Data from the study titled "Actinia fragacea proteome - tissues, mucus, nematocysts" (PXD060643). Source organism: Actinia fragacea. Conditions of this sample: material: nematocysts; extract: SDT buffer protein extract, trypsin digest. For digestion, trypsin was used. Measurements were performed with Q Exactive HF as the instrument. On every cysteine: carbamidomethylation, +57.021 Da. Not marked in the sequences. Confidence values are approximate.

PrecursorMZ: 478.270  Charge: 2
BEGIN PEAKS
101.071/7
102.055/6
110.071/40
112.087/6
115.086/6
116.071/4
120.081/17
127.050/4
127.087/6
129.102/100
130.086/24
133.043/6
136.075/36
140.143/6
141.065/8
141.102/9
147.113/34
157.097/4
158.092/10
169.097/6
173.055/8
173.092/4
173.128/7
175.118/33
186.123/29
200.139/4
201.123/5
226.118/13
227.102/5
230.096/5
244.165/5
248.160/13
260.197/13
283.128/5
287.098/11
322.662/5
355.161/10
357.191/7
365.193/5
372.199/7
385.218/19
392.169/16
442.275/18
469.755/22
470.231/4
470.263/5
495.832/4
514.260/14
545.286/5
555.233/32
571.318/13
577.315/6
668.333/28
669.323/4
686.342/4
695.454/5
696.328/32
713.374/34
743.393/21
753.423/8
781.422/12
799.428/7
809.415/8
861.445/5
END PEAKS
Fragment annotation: 175.118 (y1), 442.275 (y4), 571.318 (y5), 686.342 (y6), 799.428 (y7), 385.218 (b3), 514.260 (b4), 668.333 (b6), 781.422 (b7), 158.092 (y1-NH3), 669.323 (y6-NH3), 753.423 (a7), 469.755 (precursor-NH3++), 102.055 (imm E), 112.087 (imm R-NH3)
Putative peptide: RIDEPGLR
ID confidence: very high
Mods: none | Chemical formula: C40H70N14O13 | Intensity explained: 24% | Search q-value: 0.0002 | Protein match: Xaa-Pro dipeptidase (LOC116293104, A0A6P8HKP6) | Position in protein: 387-394 | Observed mass: 954.525 Da